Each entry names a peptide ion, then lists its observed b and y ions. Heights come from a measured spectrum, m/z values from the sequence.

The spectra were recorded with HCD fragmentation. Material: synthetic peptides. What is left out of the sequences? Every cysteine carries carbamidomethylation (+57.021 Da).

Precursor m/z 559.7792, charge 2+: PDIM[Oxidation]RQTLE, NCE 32
148.060	60 (y1+),
213.087	100 (b2+),
261.145	24 (y2+),
315.157	9 (b5++),
326.171	20 (b3+),
379.187	33 (b6++),
429.711	71 (b7++),
473.206	7 (b4+),
486.253	18 (b8++),
629.308	18 (b5+),
646.352	33 (y5+),
757.366	16 (b6+),
793.387	27 (y6+),
858.414	36 (b7+),
906.471	33 (y7+),
971.498	9 (b8+),
1021.498	60 (y8+)

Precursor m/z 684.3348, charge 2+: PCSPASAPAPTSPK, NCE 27
244.166	11 (y2+),
258.091	70 (b2+),
331.198	4 (y3+),
345.123	64 (b3+),
442.175	1 (b4+),
512.277	16 (y11++),
513.213	7 (b5+),
529.298	19 (y5+),
555.793	9 (y12++),
600.245	4 (b6+),
600.335	1 (y6+),
635.808	6 (y13++),
671.282	11 (b7+),
697.388	51 (y7+),
768.425	15 (y8+),
839.372	5 (b9+),
855.457	23 (y9+),
926.494	9 (y10+),
1023.547	100 (y11+),
1037.472	1 (b11+),
1110.579	86 (y12+),
1124.504	4 (b12+),
1270.610	9 (y13+)

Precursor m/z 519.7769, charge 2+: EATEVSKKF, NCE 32
166.086	72 (y1+),
201.087	55 (b2+),
294.181	89 (y2+),
302.135	15 (b3+),
304.692	7 (y5++),
419.737	57 (y7++),
422.276	23 (y3+),
431.177	15 (b4+),
437.237	27 (b8++),
455.256	26 (y8++),
509.308	100 (y4+),
608.377	89 (y5+),
737.419	62 (y6+),
838.467	64 (y7+),
873.468	16 (b8+),
909.504	6 (y8+)

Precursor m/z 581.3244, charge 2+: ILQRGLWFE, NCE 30
148.060	38 (y1+),
227.175	13 (b2+),
295.129	78 (y2+),
341.224	1 (b6++),
355.234	3 (b3+),
434.264	15 (b7++),
481.208	6 (y3+),
507.798	13 (b8++),
511.335	6 (b4+),
524.782	3 (y8++),
568.357	4 (b5+),
681.441	40 (b6+),
807.415	10 (y6+),
867.520	100 (b7+),
935.473	39 (y7+),
1014.588	23 (b8+),
1048.557	14 (y8+)

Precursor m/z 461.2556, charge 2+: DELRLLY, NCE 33
182.081	88 (y1+),
245.077	26 (b2+),
257.635	10 (b4++),
295.165	7 (y2+),
314.177	3 (b5++),
358.161	2 (b3+),
514.262	68 (b4+),
564.350	27 (y4+),
627.346	70 (b5+),
677.434	100 (y5+),
740.430	48 (b6+),
806.477	4 (y6+)

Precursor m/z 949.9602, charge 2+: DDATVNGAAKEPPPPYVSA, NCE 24
276.155	10 (y3+),
302.098	14 (b3+),
403.146	29 (b4+),
502.214	18 (b5+),
536.271	17 (y5+),
633.324	31 (y6+),
682.328	16 (b14++),
730.377	27 (y7+),
744.316	14 (b8+),
812.386	48 (b16++),
815.353	12 (b9+),
827.430	100 (y8+),
861.920	49 (b17++),
892.447	17 (y18++),
943.448	20 (b10+),
1072.491	65 (b11+),
1084.567	27 (y10+),
1155.604	28 (y11+),
1169.543	14 (b12+),
1266.596	19 (b13+),
1283.663	14 (y13+),
1397.706	16 (y14+)

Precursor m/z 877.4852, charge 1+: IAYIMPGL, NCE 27
185.128	3 (b2+),
286.176	100 (y3+),
348.192	90 (b3+),
417.217	60 (y4+),
461.276	83 (b4+),
530.301	2 (y5+),
592.316	65 (b5+),
689.369	6 (b6+),
693.364	4 (y6+),
746.391	7 (b7+)

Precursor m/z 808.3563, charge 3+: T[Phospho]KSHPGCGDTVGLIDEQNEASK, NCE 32
147.113	5 (y1+),
234.145	9 (y2+),
305.182	11 (y3+),
434.225	5 (y4+),
517.243	5 (y9++),
534.207	1 (b4+),
548.267	24 (y5+),
561.208	2 (b10++),
573.786	2 (y10++),
639.253	4 (b12++),
676.326	14 (y6+),
695.795	2 (b13++),
805.369	28 (y7+),
920.396	100 (y8+),
945.431	7 (y18++),
1033.480	56 (y9+),
1057.476	3 (y20++),
1146.564	12 (y10+),
1203.585	51 (y11+),
1277.498	2 (b12+),
1302.654	4 (y12+)

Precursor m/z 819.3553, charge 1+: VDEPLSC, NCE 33
179.048	12 (y1+),
215.103	26 (b2+),
266.081	81 (y2+),
344.145	15 (b3+),
379.165	10 (y3+),
441.198	21 (b4+),
476.217	100 (y4+),
554.282	7 (b5+)

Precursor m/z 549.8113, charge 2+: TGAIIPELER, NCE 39
159.076	37 (b2+),
175.119	15 (y1+),
230.114	61 (b3+),
304.162	2 (y2+),
322.174	7 (y5++),
343.198	15 (b4+),
417.246	12 (y3+),
546.288	5 (y4+),
643.341	100 (y5+),
756.425	38 (y6+),
869.509	14 (y7+),
940.546	5 (y8+),
997.568	4 (y9+)

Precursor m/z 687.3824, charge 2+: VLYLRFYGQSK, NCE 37
147.113	44 (y1+),
213.160	62 (b2+),
234.145	87 (y2+),
362.203	6 (y3+),
376.223	18 (b3+),
419.225	25 (y4+),
489.307	3 (b4+),
499.775	2 (y8++),
581.306	20 (y9++),
582.288	12 (y5+),
637.848	35 (y10++),
645.408	30 (b5+),
729.357	17 (y6+),
792.477	13 (b6+),
885.458	21 (y7+),
955.540	16 (b7+),
998.542	34 (y8+),
1012.561	39 (b8+),
1140.620	46 (b9+),
1161.605	100 (y9+),
1227.652	12 (b10+),
1274.689	21 (y10+)

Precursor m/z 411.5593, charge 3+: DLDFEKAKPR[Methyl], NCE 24
229.118	7 (b2+),
286.187	3 (y2+),
307.211	3 (y5++),
344.145	2 (b3+),
371.732	3 (y6++),
414.282	2 (y3+),
445.266	16 (y7++),
485.319	4 (y4+),
502.780	100 (y8++),
559.322	3 (y9++),
613.414	2 (y5+)